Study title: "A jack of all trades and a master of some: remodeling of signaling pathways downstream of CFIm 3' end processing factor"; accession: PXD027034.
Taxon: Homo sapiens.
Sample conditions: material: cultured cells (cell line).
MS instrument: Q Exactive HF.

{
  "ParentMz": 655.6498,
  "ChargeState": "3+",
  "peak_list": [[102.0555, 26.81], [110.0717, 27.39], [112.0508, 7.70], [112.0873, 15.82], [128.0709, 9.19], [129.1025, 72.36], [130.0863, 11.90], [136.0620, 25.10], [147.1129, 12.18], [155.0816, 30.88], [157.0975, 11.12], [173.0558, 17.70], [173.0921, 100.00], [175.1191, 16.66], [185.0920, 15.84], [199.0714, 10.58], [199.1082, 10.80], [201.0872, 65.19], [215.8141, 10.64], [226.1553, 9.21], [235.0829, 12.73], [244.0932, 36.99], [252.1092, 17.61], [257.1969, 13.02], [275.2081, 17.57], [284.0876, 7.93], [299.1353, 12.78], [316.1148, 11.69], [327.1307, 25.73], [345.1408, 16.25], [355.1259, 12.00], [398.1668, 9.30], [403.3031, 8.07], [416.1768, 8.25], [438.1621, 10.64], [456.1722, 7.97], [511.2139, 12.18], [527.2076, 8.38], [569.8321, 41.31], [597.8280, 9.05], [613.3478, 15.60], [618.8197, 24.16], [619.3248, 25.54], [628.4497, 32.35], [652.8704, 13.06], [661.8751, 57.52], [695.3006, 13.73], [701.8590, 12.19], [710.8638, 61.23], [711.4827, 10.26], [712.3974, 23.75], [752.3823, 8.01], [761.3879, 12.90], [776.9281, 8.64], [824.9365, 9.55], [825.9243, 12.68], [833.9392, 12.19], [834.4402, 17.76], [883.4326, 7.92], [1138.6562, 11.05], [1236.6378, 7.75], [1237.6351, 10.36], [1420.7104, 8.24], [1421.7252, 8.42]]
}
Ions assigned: y(1) = 147.1129; y(2) = 275.2081; y(3) = 403.3031; y(5) = 628.4497; y(10) = 1236.6378; y(10)++ = 618.8197; y(12) = 1420.7104; y(12)++ = 710.8638; y(13)++ = 761.3879; b(2) = 201.0872; b(3) = 316.1148; y(1)-H2O = 129.1025; y(1)-NH3 = 130.0863; y(2)-H2O = 257.1969; y(6)-H3PO4 = 711.4827; y(10)-H3PO4 = 1138.6562; y(10)-H3PO4++ = 569.8321; y(11)-H3PO4++ = 613.3478; y(12)-H3PO4++ = 661.8751; y(12)-H2O++ = 701.8590; y(13)-H3PO4++ = 712.3974; y(13)-H2O++ = 752.3823; y(16)-H3PO4++ = 833.9392; b(4)-H2O = 355.1259; b(6)-H2O = 527.2076; a(2) = 173.0921; int PS-CO = 157.0975; int DG = 173.0558; int PS = 185.0920; int TP = 199.1082; int PK = 226.1553; int NE = 244.0932; int PSN = 299.1353; int DGAT = 345.1408; imm. E = 102.0555; y(10)++ isotope = 619.3248; y(16)-H3PO4++ isotope = 834.4402; y(10) isotope = 1237.6351; y(12) isotope = 1421.7252
Top hit: AEDGATPSPSNET(+79.97)PKKKK
Posterior probability: 95%
Modifications: phosphorylation on T13
Precursor error: +1.2 ppm
Protein match: Myristoylated alanine-rich C-kinase substrate (MARCKS, P29966)
Species: Homo sapiens
Neutral mass: 1963.928 Da
Residues the ladder does not order: A1-E2, G4-A5, P7-S8, P9-T13, P14-K15